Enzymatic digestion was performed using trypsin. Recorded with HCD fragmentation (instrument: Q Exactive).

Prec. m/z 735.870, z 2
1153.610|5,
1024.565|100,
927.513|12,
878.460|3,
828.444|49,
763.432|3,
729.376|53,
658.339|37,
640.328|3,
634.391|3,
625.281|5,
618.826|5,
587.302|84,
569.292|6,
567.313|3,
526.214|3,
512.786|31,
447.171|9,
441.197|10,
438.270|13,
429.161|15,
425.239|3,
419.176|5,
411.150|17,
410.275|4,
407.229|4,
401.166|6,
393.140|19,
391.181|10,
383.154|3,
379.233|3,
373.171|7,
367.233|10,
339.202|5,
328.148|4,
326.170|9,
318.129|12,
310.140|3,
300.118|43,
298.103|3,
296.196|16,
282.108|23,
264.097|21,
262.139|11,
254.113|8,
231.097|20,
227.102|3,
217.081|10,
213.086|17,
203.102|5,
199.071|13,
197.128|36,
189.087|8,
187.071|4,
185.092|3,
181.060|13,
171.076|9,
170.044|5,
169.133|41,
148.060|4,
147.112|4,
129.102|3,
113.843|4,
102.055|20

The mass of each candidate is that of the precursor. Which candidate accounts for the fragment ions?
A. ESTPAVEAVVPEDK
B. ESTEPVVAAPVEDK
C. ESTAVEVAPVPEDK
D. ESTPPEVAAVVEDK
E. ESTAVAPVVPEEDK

B (ESTEPVVAAPVEDK).

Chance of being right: 0.99
Explained peaks:
| m/z | ion |
|---|---|
| 147.112 | y1 |
| 262.139 | y2 |
| 391.181 | y3 |
| 587.302 | y5 |
| 658.339 | y6 |
| 729.376 | y7 |
| 828.444 | y8 |
| 927.513 | y9 |
| 1024.565 | y10 |
| 512.786 | y10^2+ |
| 1153.610 | y11 |
| 217.081 | b2 |
| 318.129 | b3 |
| 447.171 | b4 |
| 129.102 | y1-18 |
| 373.171 | y3-18 |
| 569.292 | y5-18 |
| 640.328 | y6-18 |
| 618.826 | y12-18^2+ |
| 199.071 | b2-18 |
| 300.118 | b3-18 |
| 429.161 | b4-18 |
| 526.214 | b5-18 |
| 625.281 | b6-18 |
| 102.055 | a1 |
| 189.087 | a2 |
| 419.176 | a4 |
| 169.133 | int. PV-28 |
| 197.128 | int. PV |
| 203.102 | int. TE-28 |
| 213.086 | int. TE-18 |
| 227.102 | int. EP |
| 231.097 | int. TE |
| 296.196 | int. PVV |
| 310.140 | int. TEP-18 |
| 326.170 | int. EPV |
| 328.148 | int. TEP |
| 339.202 | int. VAAP |
| 367.233 | int. PVVA |
| 425.239 | int. EPVV |
| 438.270 | int. PVVAA |
| 441.197 | int. PVED |